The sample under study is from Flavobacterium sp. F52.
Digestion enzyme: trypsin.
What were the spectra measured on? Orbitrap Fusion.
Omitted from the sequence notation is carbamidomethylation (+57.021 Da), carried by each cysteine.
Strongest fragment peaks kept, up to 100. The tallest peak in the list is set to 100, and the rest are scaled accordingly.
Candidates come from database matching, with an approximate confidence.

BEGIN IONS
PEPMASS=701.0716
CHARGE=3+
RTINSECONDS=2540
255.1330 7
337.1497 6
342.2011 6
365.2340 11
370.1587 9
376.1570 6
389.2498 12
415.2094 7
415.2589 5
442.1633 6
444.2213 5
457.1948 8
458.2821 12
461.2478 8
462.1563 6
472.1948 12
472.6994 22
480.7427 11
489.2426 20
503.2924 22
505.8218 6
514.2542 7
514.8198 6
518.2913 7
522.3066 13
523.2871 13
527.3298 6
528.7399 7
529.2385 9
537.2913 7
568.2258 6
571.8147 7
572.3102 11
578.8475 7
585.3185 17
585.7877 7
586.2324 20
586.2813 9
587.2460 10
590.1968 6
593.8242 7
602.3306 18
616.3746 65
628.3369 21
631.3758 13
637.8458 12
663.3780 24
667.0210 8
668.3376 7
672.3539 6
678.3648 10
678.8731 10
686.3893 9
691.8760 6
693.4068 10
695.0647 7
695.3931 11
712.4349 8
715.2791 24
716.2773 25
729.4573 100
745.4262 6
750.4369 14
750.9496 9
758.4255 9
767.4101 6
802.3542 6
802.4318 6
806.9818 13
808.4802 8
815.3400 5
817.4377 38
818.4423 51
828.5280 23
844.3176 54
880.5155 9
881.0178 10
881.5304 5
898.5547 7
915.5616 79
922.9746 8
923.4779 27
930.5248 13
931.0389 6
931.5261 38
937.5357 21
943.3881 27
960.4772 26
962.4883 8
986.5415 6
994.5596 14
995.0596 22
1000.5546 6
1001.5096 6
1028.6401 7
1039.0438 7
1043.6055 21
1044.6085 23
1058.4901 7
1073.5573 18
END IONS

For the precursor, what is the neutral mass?
By the relation M = (m/z − 1.00728) × 3, M is 2100.193 Da.

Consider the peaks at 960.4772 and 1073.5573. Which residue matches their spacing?
The difference is 113.0801, which corresponds to leucine or isoleucine (L/I), residue mass 113.0841.

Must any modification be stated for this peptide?
No, there is none to report.

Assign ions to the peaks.
342.20 is internal-DLL, 365.23 is y6^2+, 376.16 is internal-NNF, 389.25 is y3, 458.28 is y8^2+, 461.25 is a4, 480.74 is b8^2+, 489.24 is b4, 503.29 is y4, 505.82 is y9-18^2+, 514.82 is y9^2+, 585.32 is b10-17^2+, 593.82 is b10^2+, 602.33 is b5, 616.37 is y5, 628.34 is b11-18^2+, 663.38 is y17^3+, 678.36 is b12-17^2+, 686.39 is y12^2+, 695.06 is parent-18^3+, 695.39 is parent-17^3+, 712.43 is y6-17, 729.46 is y6, 750.44 is y13^2+, 806.98 is y14^2+, 828.53 is y7, 880.52 is y15^2+, 881.02 is y15^2+ 13C, 915.56 is y8, 937.54 is y16^2+, 960.48 is b8, 994.56 is y17^2+, 995.06 is y17^2+ 13C, 1028.64 is y9, 1073.56 is b9

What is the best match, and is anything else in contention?
INNFIKDDLLSVLLNNKK
Confidence in the match: 0.99
Other candidates: none found